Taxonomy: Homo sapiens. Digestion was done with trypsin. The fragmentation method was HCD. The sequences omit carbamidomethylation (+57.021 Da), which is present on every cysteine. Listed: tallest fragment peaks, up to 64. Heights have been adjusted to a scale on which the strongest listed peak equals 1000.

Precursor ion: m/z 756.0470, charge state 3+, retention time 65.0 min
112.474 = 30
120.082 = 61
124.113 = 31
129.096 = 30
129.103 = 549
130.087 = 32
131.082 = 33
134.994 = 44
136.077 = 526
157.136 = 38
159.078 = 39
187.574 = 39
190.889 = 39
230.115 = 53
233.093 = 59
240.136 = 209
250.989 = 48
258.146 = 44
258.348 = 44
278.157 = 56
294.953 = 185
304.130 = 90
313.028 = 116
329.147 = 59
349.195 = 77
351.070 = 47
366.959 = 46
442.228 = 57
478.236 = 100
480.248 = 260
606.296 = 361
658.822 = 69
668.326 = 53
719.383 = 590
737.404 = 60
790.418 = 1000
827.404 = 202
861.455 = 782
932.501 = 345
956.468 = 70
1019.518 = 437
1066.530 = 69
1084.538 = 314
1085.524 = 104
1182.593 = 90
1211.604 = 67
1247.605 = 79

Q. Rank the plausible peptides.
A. EKPGPLDFEAYSAAALQEAMK (near certain, 99%)

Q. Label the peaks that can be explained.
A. 120.082 [immonium F]; 129.103 [y1-H2O+]; 130.087 [y1-NH3+]; 131.082 [int SA-CO]; 136.077 [immonium Y]; 159.078 [int SA]; 230.115 [int SAA]; 240.136 [b2-H2O+]; 258.146 [b2+]; 278.157 [y2+]; 329.147 [int QEA]; 349.195 [y3+]; 478.236 [y4+]; 480.248 [int PGPLD]; 606.296 [y5+]; 658.822 [b12-H2O++]; 719.383 [y6+]; 790.418 [y7+]; 861.455 [y8+]; 932.501 [y9+]; 956.468 [y18++]; 1019.518 [y10+]; 1066.530 [b10-H2O+]; 1084.538 [b10+]; 1182.593 [y11+]; 1247.605 [b11+]

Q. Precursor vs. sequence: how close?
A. The calculated m/z is 756.0402, so the error is +9.0 ppm.

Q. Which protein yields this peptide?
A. F-BAR domain only protein 1 (FCHO1, O14526), residues 261 to 281.

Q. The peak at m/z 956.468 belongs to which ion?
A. The ion at m/z 956.468 is y18++, corresponding to the last 18 residues (GPLDFEAYSAAALQEAMK), charge 2+.